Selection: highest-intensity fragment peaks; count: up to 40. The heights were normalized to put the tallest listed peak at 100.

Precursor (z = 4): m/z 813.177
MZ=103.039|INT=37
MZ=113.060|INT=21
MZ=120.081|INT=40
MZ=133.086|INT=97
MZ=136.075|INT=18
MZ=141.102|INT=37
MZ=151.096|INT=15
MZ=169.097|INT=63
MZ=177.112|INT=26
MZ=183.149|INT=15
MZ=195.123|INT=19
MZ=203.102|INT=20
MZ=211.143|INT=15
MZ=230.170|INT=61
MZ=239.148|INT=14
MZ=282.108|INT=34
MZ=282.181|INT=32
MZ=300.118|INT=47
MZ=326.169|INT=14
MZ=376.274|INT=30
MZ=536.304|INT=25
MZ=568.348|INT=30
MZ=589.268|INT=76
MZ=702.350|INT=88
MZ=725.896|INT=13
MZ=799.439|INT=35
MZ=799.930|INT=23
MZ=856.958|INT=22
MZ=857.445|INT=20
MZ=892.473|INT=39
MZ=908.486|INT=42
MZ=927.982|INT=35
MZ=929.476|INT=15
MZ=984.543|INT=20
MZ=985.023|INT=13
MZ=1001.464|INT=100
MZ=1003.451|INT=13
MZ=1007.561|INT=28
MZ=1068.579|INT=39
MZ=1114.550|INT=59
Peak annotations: y1 +K[TMT6plex] (376.27), y2 +C[Carbamidomethyl] (536.30), y5^2 +K[TMT6plex]EI (568.35), y8^2 +AED (725.90), y9^2 +F (799.44), y10^2 +D (856.96), y11^2 +A (892.47), y12^2 +A (927.98), y13^2 +L (984.54), y15^2 +PA (1068.58), b3 +[TMT6plex]-EDD (589.27), b4 +L (702.35), b7 +PSD (1001.46), b8 +L (1114.55), int. PA-CO (141.10), int. PA (169.10), int. LP-CO (183.15), int. LP (211.14), int. PSD-H2O (282.11), int. LPA (282.18), int. PSD (300.12), int. DLP (326.17), immonium F (120.08), cleaved tag (230.17)
Potential peptides:
1) [TMT6plex]-EDDLPSDLPALAADFAEDK[TMT6plex]EIC[Carbamidomethyl]K[TMT6plex] [high, 99%]
Calculated monoisotopic mass: 3248.6731 Da; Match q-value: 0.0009; Source protein: Albumin (ALB, P35747); Residues: 318-340

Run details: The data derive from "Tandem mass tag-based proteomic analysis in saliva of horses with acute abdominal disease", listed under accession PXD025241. The biological material was derived from Equus caballus. The sample: material: saliva; mixed conditions: acute abdominal disease and healthy horses with pooled internal standard. Proteins were digested with trypsin. The mass spectrometer used for acquisition was Q Exactive Plus.